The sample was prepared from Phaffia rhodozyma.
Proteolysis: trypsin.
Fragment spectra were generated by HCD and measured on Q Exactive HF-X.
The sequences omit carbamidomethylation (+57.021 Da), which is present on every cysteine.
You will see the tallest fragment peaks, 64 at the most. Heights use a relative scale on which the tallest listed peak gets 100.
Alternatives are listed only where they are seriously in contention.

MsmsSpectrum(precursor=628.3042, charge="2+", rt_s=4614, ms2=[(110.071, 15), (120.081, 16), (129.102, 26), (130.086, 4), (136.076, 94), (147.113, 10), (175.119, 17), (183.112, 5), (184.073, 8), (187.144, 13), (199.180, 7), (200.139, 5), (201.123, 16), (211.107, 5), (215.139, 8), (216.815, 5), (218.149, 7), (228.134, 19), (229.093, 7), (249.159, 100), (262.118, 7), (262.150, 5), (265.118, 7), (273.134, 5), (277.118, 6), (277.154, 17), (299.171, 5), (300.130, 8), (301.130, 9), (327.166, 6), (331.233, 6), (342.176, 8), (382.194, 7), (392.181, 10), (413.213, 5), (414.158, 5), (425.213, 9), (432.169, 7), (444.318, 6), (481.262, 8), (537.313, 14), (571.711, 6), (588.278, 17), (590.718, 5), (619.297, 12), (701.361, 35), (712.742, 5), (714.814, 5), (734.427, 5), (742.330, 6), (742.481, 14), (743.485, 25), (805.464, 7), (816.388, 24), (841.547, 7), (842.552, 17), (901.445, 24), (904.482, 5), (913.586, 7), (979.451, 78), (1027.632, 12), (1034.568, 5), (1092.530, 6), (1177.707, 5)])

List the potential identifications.
YIYDLYYSR
Match confidence: firm, 99%

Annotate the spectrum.
- 136.08: imm Y
- 175.12: y1
- 249.16: a2
- 262.15: y2
- 277.15: b2
- 342.18: y5-H2O^2
- 392.18: int. IYD
- 425.21: y3
- 588.28: y4
- 619.30: precursor-H2O^2
- 701.36: y5
- 816.39: y6
- 979.45: y7
- 1092.53: y8
Likely co-fragmented peptide: INNAVGQILLAK [z=2] - y1 147.11, y2 218.15, b2 228.13, y3 331.23, b4 413.21, y4 444.32, y7 742.48, y8 841.55